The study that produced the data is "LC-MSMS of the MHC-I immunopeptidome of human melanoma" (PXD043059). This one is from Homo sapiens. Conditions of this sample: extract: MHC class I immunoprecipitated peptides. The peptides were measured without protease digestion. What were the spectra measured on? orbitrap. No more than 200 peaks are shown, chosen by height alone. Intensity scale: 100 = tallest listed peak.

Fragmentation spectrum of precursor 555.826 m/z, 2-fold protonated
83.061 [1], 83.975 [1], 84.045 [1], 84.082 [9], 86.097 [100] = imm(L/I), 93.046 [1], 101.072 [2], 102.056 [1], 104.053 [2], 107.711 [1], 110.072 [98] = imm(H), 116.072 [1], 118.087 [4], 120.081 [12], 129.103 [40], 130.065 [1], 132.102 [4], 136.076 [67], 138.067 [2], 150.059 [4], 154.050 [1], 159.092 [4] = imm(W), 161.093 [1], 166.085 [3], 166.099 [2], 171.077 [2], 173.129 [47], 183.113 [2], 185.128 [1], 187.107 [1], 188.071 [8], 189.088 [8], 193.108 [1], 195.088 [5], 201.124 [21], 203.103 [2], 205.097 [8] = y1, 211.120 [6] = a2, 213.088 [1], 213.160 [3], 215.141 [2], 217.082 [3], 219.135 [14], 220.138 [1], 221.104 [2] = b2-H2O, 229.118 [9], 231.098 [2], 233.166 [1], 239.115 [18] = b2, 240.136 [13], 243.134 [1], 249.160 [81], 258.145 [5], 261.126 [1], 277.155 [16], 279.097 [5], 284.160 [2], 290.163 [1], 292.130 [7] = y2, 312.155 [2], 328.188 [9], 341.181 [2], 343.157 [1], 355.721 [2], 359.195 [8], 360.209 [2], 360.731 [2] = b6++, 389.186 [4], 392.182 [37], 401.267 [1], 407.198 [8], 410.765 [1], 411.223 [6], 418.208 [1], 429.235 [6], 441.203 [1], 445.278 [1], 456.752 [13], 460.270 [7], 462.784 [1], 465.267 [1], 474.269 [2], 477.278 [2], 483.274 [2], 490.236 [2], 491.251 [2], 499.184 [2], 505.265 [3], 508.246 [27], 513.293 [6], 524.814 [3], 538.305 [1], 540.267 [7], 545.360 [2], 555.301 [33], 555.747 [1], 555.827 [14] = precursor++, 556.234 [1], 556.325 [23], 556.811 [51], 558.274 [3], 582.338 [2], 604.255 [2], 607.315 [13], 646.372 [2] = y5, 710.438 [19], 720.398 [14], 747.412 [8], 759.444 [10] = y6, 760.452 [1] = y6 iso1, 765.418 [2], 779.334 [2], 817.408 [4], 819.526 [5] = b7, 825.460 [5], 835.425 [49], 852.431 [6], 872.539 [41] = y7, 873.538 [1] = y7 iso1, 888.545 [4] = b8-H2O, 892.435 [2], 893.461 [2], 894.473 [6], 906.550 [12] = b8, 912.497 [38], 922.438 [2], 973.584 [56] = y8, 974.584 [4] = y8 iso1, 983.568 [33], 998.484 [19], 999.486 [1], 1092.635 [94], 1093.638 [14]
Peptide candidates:
* HTILRVVSW | 0.99
Modifications: none; Matched intensity: 27%; Backbone bonds with an ion: 7 of 8; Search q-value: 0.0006; From protein: Synaptogyrin-1 (SYNGR1, O43759); Position in protein: 25-33; Taxon: Homo sapiens; Residues the ladder does not order: R5-V6